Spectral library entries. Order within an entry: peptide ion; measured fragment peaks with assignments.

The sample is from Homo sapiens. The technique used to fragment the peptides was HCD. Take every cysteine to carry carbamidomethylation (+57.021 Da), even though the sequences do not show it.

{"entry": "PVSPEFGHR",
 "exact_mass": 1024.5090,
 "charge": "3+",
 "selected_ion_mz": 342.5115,
 "peaks": [[516.270, 100, "y4+"], [120.081, 94, "imm F"], [369.201, 85, "y3+"], [169.134, 61, "a2+"], [371.687, 61, "y6++"], [645.311, 49, "y5+"], [175.119, 46, "y1+"], [284.161, 40, "b3+"], [742.366, 28, "y6+"], [227.104, 26, "internal-PE"], [282.979, 25], [627.296, 25, "y5-H2O+"], [110.072, 24, "imm H"], [177.114, 24], [197.129, 23, "b2+"], [284.010, 22], [510.257, 22, "b5+"], [163.076, 20], [415.202, 19, "y7++"], [157.097, 19, "internal-SP-CO"], [312.178, 18, "y2+"], [256.015, 18], [353.675, 16], [314.135, 16, "internal-SPE"], [185.092, 15, "internal-SP"], [454.304, 15], [199.109, 14, "internal-PE-CO"], [156.593, 14, "y2++"], [201.124, 14], [187.109, 8, "internal-VS"], [301.143, 7], [456.295, 7], [325.216, 7], [258.638, 7, "y4++"], [213.994, 7], [482.269, 7], [185.106, 5, "y3++"], [159.113, 5, "internal-VS-CO"], [351.203, 5], [129.103, 5], [195.089, 5, "internal-GH"], [257.983, 5], [147.113, 5], [195.124, 5], [334.165, 5], [326.207, 5], [129.054, 4], [738.721, 4], [499.239, 4, "y4-NH3+"], [229.119, 4], [438.311, 4], [405.252, 4], [252.145, 4], [298.026, 4], [183.114, 4], [257.001, 4], [266.153, 4, "b3-H2O+"], [420.197, 4], [391.760, 4], [227.658, 3], [492.244, 3, "b5-H2O+"], [381.217, 3, "b4+"], [130.087, 3], [110.078, 2]]}
Probability: 99%

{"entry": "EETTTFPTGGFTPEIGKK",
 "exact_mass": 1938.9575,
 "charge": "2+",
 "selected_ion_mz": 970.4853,
 "peaks": [[1231.667, 100, "y12+"], [671.408, 32, "y6+"], [526.212, 18], [1378.735, 17, "y13+"], [508.201, 15], [616.330, 14, "y12++"], [342.128, 13, "b3-H2O+"], [259.091, 13, "b2+"], [1033.553, 12, "y10+"], [332.228, 11, "y3+"], [673.284, 10], [544.221, 10, "b5-H2O+"], [425.165, 10], [185.091, 5], [443.174, 5, "b4-H2O+"], [407.155, 5], [1479.770, 5, "y14+"], [772.455, 5, "y7+"], [525.300, 4, "internal-PEIGK"], [445.311, 4, "y4+"], [314.137, 4], [1085.555, 4], [1150.526, 4, "b11-H2O+"], [1213.644, 4, "y12-H2O+"], [543.257, 4], [900.431, 4], [360.138, 4, "b3+"], [691.290, 4, "b6-H2O+"], [628.260, 4], [1231.402, 4], [120.080, 4, "imm F"], [976.541, 4, "y9+"], [1134.596, 4, "y11+"], [655.268, 3], [689.864, 3, "y13++"], [489.196, 3], [147.113, 3, "y1+"], [412.844, 3], [286.139, 3], [379.160, 3], [231.095, 3, "a2+"], [268.129, 3], [191.972, 3], [277.116, 3], [765.078, 3], [561.276, 3], [378.167, 3], [103.212, 3], [733.050, 2], [201.735, 2], [131.181, 2]]}
Probability: 99%

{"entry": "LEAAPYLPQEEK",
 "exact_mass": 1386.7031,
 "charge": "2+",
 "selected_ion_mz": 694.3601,
 "peaks": [[630.310, 100, "y5+"], [1003.511, 98, "y8+"], [314.171, 82, "b3+"], [243.134, 81, "b2+"], [215.139, 40, "a2+"], [743.394, 23, "y6+"], [502.262, 22, "y8++"], [1145.586, 17, "y10+"], [261.124, 15, "internal-PY"], [484.204, 11, "internal-PQEE"], [355.161, 11, "internal-PQE"], [385.209, 10, "b4+"], [906.457, 10, "y7+"], [357.214, 10, "a4+"], [1074.548, 10, "y9+"], [233.129, 9, "internal-PY-CO"], [374.207, 8, "internal-PYL"], [226.119, 8, "internal-PQ"], [272.124, 8, "internal-EAA"], [405.199, 6, "y3+"], [612.299, 5, "y5-H2O+"], [728.364, 5, "internal-PYLPQE"], [857.405, 5], [387.189, 5, "y3-H2O+"], [201.087, 4, "internal-EA"], [269.149, 4], [933.514, 3], [296.161, 3, "b3-H2O+"], [300.119, 3], [613.293, 3], [147.113, 3, "y1+"], [340.185, 3], [595.270, 3], [129.103, 2, "y1-H2O+"], [276.157, 2, "y2+"], [332.160, 2, "internal-APY"], [985.508, 2, "y8-H2O+"], [136.076, 2, "imm Y"], [537.780, 2, "y9++"], [533.257, 2, "y4+"], [115.087, 2, "internal-AA-CO"], [599.322, 2, "internal-PYLPQ"], [258.146, 2, "y2-H2O+"], [185.129, 2], [986.499, 2], [943.419, 2], [256.164, 2], [516.216, 2], [254.114, 2, "internal-EAA-H2O"], [700.368, 2], [725.391, 2], [211.145, 2, "internal-LP"], [445.249, 2, "internal-APYL"], [143.082, 2, "internal-AA"], [197.129, 2], [278.150, 2], [597.291, 2], [1275.626, 1], [339.203, 1, "internal-LPQ"], [636.346, 1], [169.097, 1, "internal-AP"], [471.259, 1, "internal-PYLP"], [516.286, 1], [173.092, 1, "internal-EA-CO"]]}
Probability: 99%

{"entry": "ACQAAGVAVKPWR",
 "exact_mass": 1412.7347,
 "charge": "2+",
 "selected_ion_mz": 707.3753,
 "peaks": [[912.538, 100, "y8+"], [983.576, 99, "y9+"], [372.223, 89], [1054.612, 77, "y10+"], [756.449, 70, "y6+"], [458.249, 48, "y3+"], [360.132, 41, "b3+"], [237.097, 41], [1182.670, 41, "y11+"], [226.118, 41], [232.074, 37, "b2+"], [586.344, 28, "y4+"], [431.169, 24, "b4+"], [129.102, 23], [209.103, 23], [855.517, 23, "y7+"], [175.118, 22, "y1+"], [685.411, 18, "y5+"], [235.107, 17], [324.129, 17], [928.397, 16], [951.454, 16], [558.196, 15], [337.186, 15], [289.096, 15, "internal-CQ"], [207.112, 14], [823.360, 14], [1165.644, 13, "y11-NH3+"], [393.150, 13], [306.119, 12], [258.144, 12], [200.103, 12, "internal-QA"], [457.205, 12], [927.396, 12], [822.357, 11], [441.222, 11, "y3-NH3+"], [755.439, 11], [215.048, 10], [657.265, 10], [271.139, 10, "internal-QAA"], [1064.532, 10], [297.119, 10], [540.186, 10], [411.161, 10], [714.286, 9], [275.171, 9], [269.123, 9], [485.307, 9], [1112.614, 9], [348.190, 9], [204.079, 8, "a2+"], [410.202, 8], [582.834, 8], [147.112, 8], [950.448, 8], [864.405, 7], [813.356, 7], [863.398, 7], [583.325, 7, "y11-NH3++"], [370.207, 7], [599.349, 7], [198.123, 7], [130.086, 6], [1041.482, 6]]}
Probability: 99%

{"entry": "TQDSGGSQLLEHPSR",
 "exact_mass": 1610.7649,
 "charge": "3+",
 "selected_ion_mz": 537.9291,
 "peaks": [[359.203, 100, "y3+"], [496.263, 93, "y4+"], [738.389, 71, "y6+"], [625.306, 66, "y5+"], [119.082, 48], [230.113, 40, "b2+"], [851.474, 39, "y7+"], [195.076, 38], [691.835, 28, "y13++"], [634.323, 20, "y12++"], [175.119, 19, "y1+"], [590.808, 18, "y11++"], [299.062, 15], [300.062, 14], [562.296, 14, "y10++"], [301.059, 11], [511.903, 10], [212.103, 10, "b2-H2O+"], [178.050, 10], [262.151, 10, "y2+"], [110.072, 9, "imm H"], [345.141, 8, "b3+"], [979.536, 8, "y8+"], [682.835, 8, "y13-H2O++"], [481.755, 8, "y8-NH3++"], [216.098, 8, "internal-SQ"], [1024.470, 8], [498.245, 8], [533.789, 8, "y9++"], [1066.561, 8, "y9+"], [481.265, 8, "y8-H2O++"], [591.317, 7], [607.302, 7], [244.093, 7, "internal-QD"], [267.061, 6], [248.634, 6, "y4++"], [227.066, 6], [341.193, 6, "y3-H2O+"], [740.387, 6], [645.284, 6], [342.178, 6, "y3-NH3+"], [317.109, 5, "internal-DSGG"], [417.035, 5], [962.506, 5, "y8-NH3+"], [328.113, 5, "b3-NH3+"], [380.192, 5, "internal-LEH"], [747.354, 5, "y14-NH3++"], [497.162, 5], [312.129, 5], [416.037, 5], [386.130, 4], [478.252, 4, "y4-H2O+"], [145.061, 4, "internal-SG"], [514.190, 4], [242.076, 4], [353.109, 4], [198.087, 4, "internal-SQ-H2O"], [281.051, 4], [382.136, 4], [202.082, 4, "internal-SGG"], [186.087, 4], [175.071, 4], [553.288, 4, "y10-H2O++"], [532.200, 4]]}
Probability: 99%

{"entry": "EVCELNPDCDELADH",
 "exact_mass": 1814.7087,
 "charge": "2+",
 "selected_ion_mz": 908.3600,
 "peaks": [[1071.401, 100, "y9+"], [290.079, 72, "internal-CE"], [371.137, 49, "b3-H2O+"], [133.043, 42, "imm C(cam)"], [286.138, 38], [1185.445, 34, "y10+"], [500.178, 29, "b4-H2O+"], [156.076, 27, "y1+"], [403.162, 27, "internal-CEL"], [199.070, 27], [916.328, 27], [518.188, 23, "b4+"], [389.147, 21, "b3+"], [599.297, 20], [201.123, 17, "a2+"], [546.113, 17], [116.070, 16], [171.076, 15], [859.328, 14, "y7+"], [173.092, 14], [262.085, 13, "internal-CE-CO"], [342.140, 12, "y3+"], [455.223, 11, "y4+"], [1053.400, 10, "y9-H2O+"], [138.054, 10], [271.102, 10, "y2+"], [536.205, 10, "y9++"], [584.269, 10, "y5+"], [370.082, 10], [1298.534, 10, "y11+"], [974.351, 9, "y8+"], [517.206, 9, "internal-CELN"], [211.107, 9, "b2-H2O+"], [488.145, 9, "internal-PDCD"], [617.187, 8, "internal-PDCDE"], [204.086, 8], [183.113, 8], [110.071, 8, "imm H"], [631.278, 8, "b5+"], [801.311, 8], [1168.427, 8, "y10-NH3+"], [229.118, 8, "b2+"], [409.172, 8], [730.269, 8, "internal-PDCDEL"], [228.134, 7, "internal-LN"], [280.129, 7], [181.096, 7], [917.344, 7], [603.283, 7, "a5+"], [127.086, 6], [143.081, 6], [375.172, 6], [427.181, 6], [186.075, 6], [566.257, 6, "y5-H2O+"], [702.275, 6], [144.065, 6], [472.185, 5], [126.054, 5], [274.091, 5], [369.177, 3], [1129.559, 3], [155.081, 3], [1071.169, 3]]}
Probability: 99%